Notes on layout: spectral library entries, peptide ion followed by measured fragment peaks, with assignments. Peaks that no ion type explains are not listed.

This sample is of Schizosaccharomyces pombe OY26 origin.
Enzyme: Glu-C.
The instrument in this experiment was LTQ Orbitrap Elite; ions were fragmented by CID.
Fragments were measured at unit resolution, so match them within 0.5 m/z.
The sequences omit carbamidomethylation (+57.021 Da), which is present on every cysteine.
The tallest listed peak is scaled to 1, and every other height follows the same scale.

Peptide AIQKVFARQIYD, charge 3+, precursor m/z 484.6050
185.05 (0.034) = b2;
297.12 (0.123) = y2;
457.98 (0.035) = b8^2+;
522.03 (0.032) = b9^2+;
578.63 (0.940) = b10^2+;
634.62 (0.508) = y10^2+;
651.35 (0.092) = b11-NH3^2+ or b11-H2O^2+;
660.21 (1.000) = b11^2+
ID confidence: 99%